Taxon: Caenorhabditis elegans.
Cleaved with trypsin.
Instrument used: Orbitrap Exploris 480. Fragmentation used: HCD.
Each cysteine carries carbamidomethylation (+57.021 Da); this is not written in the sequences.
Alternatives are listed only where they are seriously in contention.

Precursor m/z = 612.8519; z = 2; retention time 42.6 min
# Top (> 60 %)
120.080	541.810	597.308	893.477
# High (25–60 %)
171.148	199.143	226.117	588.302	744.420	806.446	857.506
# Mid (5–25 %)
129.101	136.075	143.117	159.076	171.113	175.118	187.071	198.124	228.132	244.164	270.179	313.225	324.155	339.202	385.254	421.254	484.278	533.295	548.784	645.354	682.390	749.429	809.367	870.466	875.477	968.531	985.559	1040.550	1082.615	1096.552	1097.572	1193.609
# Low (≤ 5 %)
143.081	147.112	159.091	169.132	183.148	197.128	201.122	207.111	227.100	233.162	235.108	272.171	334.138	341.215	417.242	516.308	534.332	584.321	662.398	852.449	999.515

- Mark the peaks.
  m/z 175.118: y(1) +R
m/z 417.242: y(3) +IE
m/z 516.308: y(4) +V
m/z 645.354: y(5) +E
m/z 744.420: y(6) +V
m/z 857.506: y(7) +I
m/z 985.559: y(8) +Q
m/z 1082.615: y(9) +P
m/z 541.810: y(9)^2+
m/z 143.081: b(2) +AA
m/z 968.531: y(8)-NH3
m/z 484.278: y(8)-H2O^2+
m/z 533.295: y(9)-NH3^2+
m/z 339.202: PQI internal
m/z 341.215: QIV internal

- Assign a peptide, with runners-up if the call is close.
  AAPQIVEVIER (99%)

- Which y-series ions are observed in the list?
  y1, y3, y4, y5, y6, y7, y8 and y9.

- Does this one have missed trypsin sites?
  None.